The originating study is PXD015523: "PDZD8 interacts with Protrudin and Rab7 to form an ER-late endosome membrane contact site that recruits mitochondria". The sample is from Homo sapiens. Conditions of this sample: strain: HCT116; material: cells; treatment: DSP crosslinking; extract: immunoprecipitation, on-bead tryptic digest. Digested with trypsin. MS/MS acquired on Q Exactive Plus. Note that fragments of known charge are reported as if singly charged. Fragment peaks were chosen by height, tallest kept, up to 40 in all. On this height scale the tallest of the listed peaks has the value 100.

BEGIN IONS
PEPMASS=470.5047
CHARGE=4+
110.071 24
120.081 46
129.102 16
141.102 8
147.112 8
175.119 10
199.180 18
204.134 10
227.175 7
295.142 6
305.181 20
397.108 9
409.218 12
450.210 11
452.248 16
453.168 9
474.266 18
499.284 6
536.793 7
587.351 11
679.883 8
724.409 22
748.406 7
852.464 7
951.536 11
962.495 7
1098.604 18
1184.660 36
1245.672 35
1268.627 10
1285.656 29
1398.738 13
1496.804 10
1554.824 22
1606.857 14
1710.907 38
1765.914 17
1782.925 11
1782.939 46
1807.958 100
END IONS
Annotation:
- 175.119: y1
- 474.266: y4
- 587.351: y5
- 724.409: y6
- 852.464: y7
- 951.536: y8
- 1098.604: y9
- 1245.672: y10
- 679.883: y11²⁺
- 748.406: y12²⁺
- 1710.907: y14
- 1807.958: y15
- 1606.857: y13-NH3
- 141.102: a2
- 295.142: internal-FF
- 450.210: internal-PSQH
- 110.071: imm. H
- 120.081: imm. F
Rank 1: APSQHIFFVQHIEAVR (0.99)
Modified residues: none; Calculated monoisotopic mass: 1877.9901 Da; Precursor mass error: -0.2 ppm; Share of listed intensity explained: 54%; Backbone bonds with an ion: 12 of 15; Organism: Homo sapiens